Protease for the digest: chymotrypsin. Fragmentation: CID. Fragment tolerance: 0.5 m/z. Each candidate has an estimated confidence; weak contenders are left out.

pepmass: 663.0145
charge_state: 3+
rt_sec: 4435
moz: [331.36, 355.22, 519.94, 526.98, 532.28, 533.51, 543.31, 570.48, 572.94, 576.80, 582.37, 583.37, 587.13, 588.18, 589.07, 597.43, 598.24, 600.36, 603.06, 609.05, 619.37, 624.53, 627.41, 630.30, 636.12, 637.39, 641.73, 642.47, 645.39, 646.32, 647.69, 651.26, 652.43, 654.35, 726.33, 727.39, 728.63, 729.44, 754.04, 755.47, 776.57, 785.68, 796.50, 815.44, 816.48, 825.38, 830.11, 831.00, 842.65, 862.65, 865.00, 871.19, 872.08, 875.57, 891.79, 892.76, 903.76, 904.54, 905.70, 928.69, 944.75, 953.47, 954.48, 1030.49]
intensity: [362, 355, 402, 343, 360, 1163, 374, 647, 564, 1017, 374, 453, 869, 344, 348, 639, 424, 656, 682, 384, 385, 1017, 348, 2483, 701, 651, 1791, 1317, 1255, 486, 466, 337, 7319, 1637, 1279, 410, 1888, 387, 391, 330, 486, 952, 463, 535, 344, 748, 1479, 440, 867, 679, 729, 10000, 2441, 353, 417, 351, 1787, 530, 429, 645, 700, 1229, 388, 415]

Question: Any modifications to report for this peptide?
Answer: Yes, it bears oxidation on M2.

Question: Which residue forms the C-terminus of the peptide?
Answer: L/I, that is, leucine or isoleucine.

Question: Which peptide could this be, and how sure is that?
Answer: VM(+15.99)GNNPADLLAVDSRTGKL (0.99)

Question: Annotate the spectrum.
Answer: 532.28: b5; 587.13: y11^2; 630.30: y18^3; 728.63: y14^2; 785.68: y15^2 or b15^2; 815.44: b8; 816.48: b8 M+1; 842.65: y16^2; 871.19: y17^2; 875.57: y8

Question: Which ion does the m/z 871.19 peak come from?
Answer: The signal at m/z 871.19 is annotated y17^2: the last 17 residues (GNNPADLLAVDSRTGKL), charge 2+.

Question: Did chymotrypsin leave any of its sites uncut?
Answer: Missed after L9 and L10; count 2.

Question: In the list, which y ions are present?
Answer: y8, y11, y14, y16, y17 and y18.

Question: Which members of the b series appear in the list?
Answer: b5 and b8.